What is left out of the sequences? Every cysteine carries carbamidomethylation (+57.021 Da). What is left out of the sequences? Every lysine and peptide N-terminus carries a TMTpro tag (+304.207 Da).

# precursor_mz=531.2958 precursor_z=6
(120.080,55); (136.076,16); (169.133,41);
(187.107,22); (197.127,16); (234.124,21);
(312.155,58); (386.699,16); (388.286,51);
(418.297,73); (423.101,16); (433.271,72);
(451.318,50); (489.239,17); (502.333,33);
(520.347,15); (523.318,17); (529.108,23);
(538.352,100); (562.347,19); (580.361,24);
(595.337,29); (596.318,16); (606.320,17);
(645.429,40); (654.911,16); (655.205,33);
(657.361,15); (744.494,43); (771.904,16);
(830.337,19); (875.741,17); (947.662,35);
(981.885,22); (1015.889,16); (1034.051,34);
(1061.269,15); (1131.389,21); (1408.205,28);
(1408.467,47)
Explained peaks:
m/z 451.318: y1 +K
m/z 538.352: y2 +S
m/z 433.271: b2 +GA
m/z 645.429: b4 +VL
m/z 744.494: b5 +V
m/z 520.347: y2-H2O
m/z 312.155: int(PVD)
m/z 423.101: int(CDM[+15.9949])
m/z 120.080: F immonium
Candidates, best first:
1. GAVLVCDM[+15.9949]SSNFLSKPVDVSK via the M+1 peak [80%]
2. GAVLVCDMSSNFLSKP[+15.9949]VDVSK via the M+1 peak [5%]
From protein: Phosphoserine aminotransferase (PSAT1, Q9Y617); Precursor neutral mass: 3181.731 Da (M+1 peak)

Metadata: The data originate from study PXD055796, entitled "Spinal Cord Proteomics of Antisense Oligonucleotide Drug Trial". Taxon: Homo sapiens. Sample conditions: run type: fraction series; material: spinal cord tissue; extract: high-pH reversed-phase peptide fraction; fraction: 24. Protein digestion was performed with trypsin. The fragmentation method was HCD, and the measurements were made on Orbitrap Astral.